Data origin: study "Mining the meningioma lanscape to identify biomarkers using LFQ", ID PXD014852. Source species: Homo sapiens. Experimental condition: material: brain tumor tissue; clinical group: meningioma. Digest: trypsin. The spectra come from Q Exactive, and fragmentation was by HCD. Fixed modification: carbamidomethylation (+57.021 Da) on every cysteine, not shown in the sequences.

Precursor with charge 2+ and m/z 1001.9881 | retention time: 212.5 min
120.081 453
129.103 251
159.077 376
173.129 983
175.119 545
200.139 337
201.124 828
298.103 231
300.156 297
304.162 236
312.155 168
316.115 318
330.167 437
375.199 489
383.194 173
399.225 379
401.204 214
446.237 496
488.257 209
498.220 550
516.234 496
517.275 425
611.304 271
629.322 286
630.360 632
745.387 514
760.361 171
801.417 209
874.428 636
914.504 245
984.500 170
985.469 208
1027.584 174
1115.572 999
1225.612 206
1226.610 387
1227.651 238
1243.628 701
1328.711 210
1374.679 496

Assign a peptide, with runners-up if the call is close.
SLEADLMQLQEDLAAAER
Reliability: 99%
Competing matches: none close

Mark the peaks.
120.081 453 ?
129.103 251 ?
159.077 376 ?
173.129 983 a2
175.119 545 y1
200.139 337 ?
201.124 828 b2
298.103 231 int. EAD-H2O
300.156 297 int. ADL
304.162 236 y2
312.155 168 b3-H2O
316.115 318 int. EAD
330.167 437 b3
375.199 489 y3
383.194 173 b4-H2O
399.225 379 ?
401.204 214 b4
446.237 496 y4
488.257 209 ?
498.220 550 b5-H2O
516.234 496 b5
517.275 425 y5
611.304 271 b6-H2O
629.322 286 ?
630.360 632 y6
745.387 514 y7
760.361 171 b7
801.417 209 ?
874.428 636 y8
914.504 245 ?
984.500 170 ?
985.469 208 y9-NH3
1027.584 174 ?
1115.572 999 y10
1225.612 206 y11-H2O
1226.610 387 y11-NH3
1227.651 238 ?
1243.628 701 y11
1328.711 210 ?
1374.679 496 y12

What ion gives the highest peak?
m/z 1115.572 corresponds to y10, i.e. the last 10 residues (LQEDLAAAER), charge 1+.